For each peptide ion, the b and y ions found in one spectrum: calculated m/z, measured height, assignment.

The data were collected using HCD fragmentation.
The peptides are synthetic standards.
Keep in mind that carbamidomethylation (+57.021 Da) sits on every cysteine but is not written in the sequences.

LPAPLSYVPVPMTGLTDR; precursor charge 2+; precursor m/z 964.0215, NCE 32
175.119 6 y1
211.144 12 b2
282.181 6 b3
379.234 9 b4
492.318 2 b5
579.350 2 b6
742.413 4 b7
823.435 3 y15^2
841.482 5 b8
890.440 15 y8
1086.561 100 y10
1185.630 18 y11
1348.693 13 y12
1435.725 16 y13
1548.809 4 y14
1645.862 10 y15
1716.899 6 y16

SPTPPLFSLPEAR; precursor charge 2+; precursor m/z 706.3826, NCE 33
175.119 3 y1
185.092 9 b2
246.156 12 y2
286.140 5 b3
472.251 7 y4
515.290 10 y9^2
563.816 100 y10^2
585.336 3 y5
614.340 1 y11^2
672.367 11 y6
819.436 14 y7
932.520 7 y8
1029.573 28 y9
1126.625 23 y10
1227.673 6 y11

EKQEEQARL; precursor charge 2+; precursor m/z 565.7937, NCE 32
132.102 2 y1
258.145 6 b2
288.203 6 y2
359.240 13 y3
386.203 14 b3
487.299 23 y4
500.246 15 b8^2
501.272 24 y8^2
515.246 3 b4
616.341 33 y5
745.384 64 y6
873.442 100 y7

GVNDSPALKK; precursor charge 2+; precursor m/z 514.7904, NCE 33
147.113 15 y1
157.097 38 b2
271.140 9 b3
275.208 23 y2
278.694 2 y5^2
322.211 5 y6^2
379.724 2 y7^2
386.167 5 b4
388.292 10 y3
436.745 33 y8^2
459.329 5 y4
473.199 3 b5
486.280 5 y9^2
556.382 50 y5
641.289 1 b7
643.414 58 y6
754.373 2 b8
758.441 42 y7
872.484 100 y8

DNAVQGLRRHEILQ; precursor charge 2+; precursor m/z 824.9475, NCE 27
147.076 3 y1
230.077 2 b2
260.160 2 y2
301.114 5 b3
400.183 2 b4
561.331 2 y9^2
574.308 3 b10^2
638.829 10 b11^2
639.346 8 y5
695.371 5 b12^2
710.413 3 y12^2
751.913 19 b13^2
767.434 100 y13^2
795.447 5 y6
854.448 2 b8
1010.549 3 b9

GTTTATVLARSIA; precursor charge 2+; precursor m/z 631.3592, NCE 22
203.139 25 y2
290.171 17 y3
432.209 25 b5
446.272 42 y4
486.777 25 b10^2
517.309 67 y5
530.293 50 b11^2
533.257 33 b6
552.325 8 y11^2
630.393 100 y6
632.325 33 b7
729.462 50 y7
745.409 17 b8
816.446 8 b9
830.509 83 y8
901.547 42 y9
972.547 25 b10
1002.594 17 y10
1059.579 50 b11

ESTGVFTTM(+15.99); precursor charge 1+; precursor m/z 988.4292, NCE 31
166.053 53 y1
267.101 100 y2
368.149 41 y3
375.151 24 b4
474.219 25 b5
515.217 51 y4
621.288 8 b6

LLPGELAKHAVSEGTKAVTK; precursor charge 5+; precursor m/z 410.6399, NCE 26
147.113 33 y1
227.175 46 b2
248.160 12 y2
273.684 4 y5^2
347.229 5 y3
352.719 25 y7^2
377.229 6 b11^3
406.240 3 b12^3
409.895 83 y12^3
417.240 4 y8^2
418.266 20 y4
449.254 3 b13^3
452.593 4 y13^3
460.756 33 y9^2
476.272 12 y14^3
510.292 17 b5
513.967 25 y15^3
544.642 3 b16^3
545.809 42 y11^2
556.981 14 y16^3
565.340 5 b11^2
575.988 100 y17^3
608.339 20 y18^3
614.338 32 y12^2
678.386 6 y13^2
704.430 9 y7
713.904 7 y14^2
770.446 6 y15^2
920.505 13 y9
1019.573 3 y10

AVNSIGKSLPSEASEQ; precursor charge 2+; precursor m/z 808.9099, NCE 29
147.076 100 y1
171.113 18 b2
276.119 21 y2
285.156 17 b3
363.151 22 y3
372.188 27 b4
434.188 13 y4
485.272 11 b5
542.293 4 b6
563.231 3 y5
592.320 5 b12^2
627.838 4 b13^2
650.263 2 y6
670.388 5 b7
671.354 3 b14^2
747.316 58 y7
757.420 13 b8
860.400 4 y8
870.504 39 b9
947.432 1 y9
967.557 2 b10
1054.589 4 b11
1075.527 3 y10
1132.548 25 y11
1183.632 8 b12
1245.632 4 y12
1254.669 11 b13
1332.664 5 y13
1341.701 9 b14
1446.707 3 y14
1470.743 10 b15

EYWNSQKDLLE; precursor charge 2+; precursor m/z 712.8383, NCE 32
148.060 100 y1
261.145 80 y2
293.113 26 b2
479.193 10 b3
526.228 18 b8^2
617.350 31 y5
808.326 11 b6
832.441 15 y7
946.484 24 y8
1051.448 87 b8
1132.563 17 y9
1164.532 50 b9

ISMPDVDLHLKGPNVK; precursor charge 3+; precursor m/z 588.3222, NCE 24
201.123 10 b2
332.164 1 b3
503.314 4 y9^2
514.298 2 y5
560.827 1 y10^2
610.362 3 y11^2
667.875 3 y12^2
716.401 100 y13^2
781.922 25 y14^2
825.438 33 y15^2